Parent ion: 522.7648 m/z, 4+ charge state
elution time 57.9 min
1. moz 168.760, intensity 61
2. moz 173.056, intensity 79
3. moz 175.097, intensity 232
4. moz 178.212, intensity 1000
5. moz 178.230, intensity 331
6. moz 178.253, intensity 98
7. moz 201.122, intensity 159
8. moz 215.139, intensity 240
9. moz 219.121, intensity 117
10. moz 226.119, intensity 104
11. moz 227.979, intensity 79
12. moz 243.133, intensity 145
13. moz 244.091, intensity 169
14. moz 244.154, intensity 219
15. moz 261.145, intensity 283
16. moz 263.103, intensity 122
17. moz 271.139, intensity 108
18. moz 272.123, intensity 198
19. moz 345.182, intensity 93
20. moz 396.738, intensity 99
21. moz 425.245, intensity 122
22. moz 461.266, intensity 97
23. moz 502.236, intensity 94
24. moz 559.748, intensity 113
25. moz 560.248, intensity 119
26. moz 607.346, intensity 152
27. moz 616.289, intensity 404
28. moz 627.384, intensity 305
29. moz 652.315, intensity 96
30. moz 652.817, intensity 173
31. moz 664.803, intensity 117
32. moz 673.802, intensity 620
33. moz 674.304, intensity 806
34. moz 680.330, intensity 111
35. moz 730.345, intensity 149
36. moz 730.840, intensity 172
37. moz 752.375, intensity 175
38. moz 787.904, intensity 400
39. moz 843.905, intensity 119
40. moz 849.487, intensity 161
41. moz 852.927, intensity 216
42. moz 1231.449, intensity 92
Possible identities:
1. DGVIEASINHEK[GG]GYVQSK (confidence 85%)
Calculated mass: 2087.0283 Da | Bonds covered: 6 of 17 | Protein: 26S proteasome non-ATPase regulatory subunit 3 (PSMD3, O43242)
Peaks accounted for: 461.266 is y4; 652.315 is y10++; 752.375 is y12++ +SI; 787.904 is y13++ +A; 173.056 is b2 +DG; 272.123 is b3 +V; 345.182 is y3-NH3; 843.905 is y14-NH3++

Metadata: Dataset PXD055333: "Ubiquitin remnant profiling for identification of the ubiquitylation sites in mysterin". Taxon: Homo sapiens. Proteins were digested with trypsin. Spectra from Orbitrap Fusion Lumos, fragmentation method HCD.